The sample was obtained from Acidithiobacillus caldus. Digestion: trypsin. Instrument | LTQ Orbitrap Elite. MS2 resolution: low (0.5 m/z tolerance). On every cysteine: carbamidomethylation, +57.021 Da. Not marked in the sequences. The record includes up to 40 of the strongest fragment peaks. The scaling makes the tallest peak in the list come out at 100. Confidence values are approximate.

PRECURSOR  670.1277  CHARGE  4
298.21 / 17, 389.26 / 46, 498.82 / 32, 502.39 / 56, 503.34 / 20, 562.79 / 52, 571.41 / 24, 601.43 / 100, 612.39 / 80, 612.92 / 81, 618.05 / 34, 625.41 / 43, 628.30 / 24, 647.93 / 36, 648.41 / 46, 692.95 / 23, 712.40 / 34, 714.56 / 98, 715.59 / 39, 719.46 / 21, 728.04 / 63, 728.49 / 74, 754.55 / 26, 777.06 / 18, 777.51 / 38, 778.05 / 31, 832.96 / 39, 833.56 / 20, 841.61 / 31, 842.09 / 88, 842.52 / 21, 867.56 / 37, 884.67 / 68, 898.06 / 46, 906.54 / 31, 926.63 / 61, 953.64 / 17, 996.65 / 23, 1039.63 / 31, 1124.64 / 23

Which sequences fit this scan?
LALPETELEQVAEQLEGILVLIEK (confidence 0.99)

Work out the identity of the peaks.
| m/z | ion |
|---|---|
| 298.21 | b3 |
| 389.26 | y3 |
| 502.39 | y4 |
| 503.34 | y4+i |
| 601.43 | y5 |
| 625.41 | b6 |
| 628.30 | y11^2 |
| 647.93 | b12^2 |
| 712.40 | b13^2 |
| 714.56 | y6 |
| 715.59 | y6+i |
| 728.04 | y13^2 |
| 754.55 | b7 |
| 777.51 | y14^2 |
| 832.96 | b15^2 |
| 841.61 | y15^2 |
| 867.56 | b8 |
| 884.67 | y8 |
| 953.64 | y17-H2O^2 |
| 996.65 | b9 or y9-NH3 |
| 1124.64 | b10 |

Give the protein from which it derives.
Aspartyl/glutamyl-tRNA(Asn/Gln) amidotransferase subunit C (gatC, A0A1E7YLS7), residues 17 to 40.

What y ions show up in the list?
y3, y4, y5, y6, y8, y11, y13, y14 and y15.

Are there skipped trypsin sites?
No site was missed.

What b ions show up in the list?
b3, b6, b7, b8, b10, b12, b13 and b15.